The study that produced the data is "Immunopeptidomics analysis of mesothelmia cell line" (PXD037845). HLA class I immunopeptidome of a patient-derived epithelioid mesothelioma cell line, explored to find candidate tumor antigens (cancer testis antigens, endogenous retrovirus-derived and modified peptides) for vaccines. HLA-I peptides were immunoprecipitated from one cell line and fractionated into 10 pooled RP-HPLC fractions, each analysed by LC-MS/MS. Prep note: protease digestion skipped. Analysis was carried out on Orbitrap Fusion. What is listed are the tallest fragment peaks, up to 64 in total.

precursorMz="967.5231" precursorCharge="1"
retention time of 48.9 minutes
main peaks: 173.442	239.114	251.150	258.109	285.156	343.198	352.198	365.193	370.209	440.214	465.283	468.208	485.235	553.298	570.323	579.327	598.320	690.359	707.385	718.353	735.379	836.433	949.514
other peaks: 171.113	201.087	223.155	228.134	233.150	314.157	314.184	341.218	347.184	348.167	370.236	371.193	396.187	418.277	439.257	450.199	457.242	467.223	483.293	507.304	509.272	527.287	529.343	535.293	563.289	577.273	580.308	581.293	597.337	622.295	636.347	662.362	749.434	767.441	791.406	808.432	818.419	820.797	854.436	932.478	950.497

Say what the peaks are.
| m/z | ion |
|---|---|
| 233.150 | y2 |
| 370.209 | y3 |
| 483.293 | y4 |
| 597.337 | y5 |
| 767.441 | y7 |
| 201.087 | b2 |
| 258.109 | b3 |
| 371.193 | b4 |
| 485.235 | b5 |
| 598.320 | b6 |
| 735.379 | b7 |
| 836.433 | b8 |
| 352.198 | y3-H2O |
| 465.283 | y4-H2O |
| 579.327 | y5-H2O |
| 749.434 | y7-H2O |
| 467.223 | b5-H2O |
| 468.208 | b5-NH3 |
| 580.308 | b6-H2O |
| 581.293 | b6-NH3 |
| 718.353 | b7-NH3 |
| 818.419 | b8-H2O |
| 343.198 | a4 |
| 457.242 | a5 |
| 570.323 | a6 |
| 707.385 | a7 |
| 808.432 | a8 |
| 949.514 | p-H2O |
| 950.497 | p-NH3 |
| 171.113 | internal-GL |
| 223.155 | internal-LH-CO |
| 228.134 | internal-LN |
| 239.114 | internal-HT |
| 251.150 | internal-LH |
| 285.156 | internal-GLN |
| 341.218 | internal-LNL |
| 365.193 | internal-NLH |

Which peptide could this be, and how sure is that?
AEGLNLHTI
Probability: 98%

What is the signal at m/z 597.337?
m/z 597.337 represents y5, namely the last 5 residues (NLHTI), charge 1+.

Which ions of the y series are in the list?
y2, y3, y4, y5 and y7.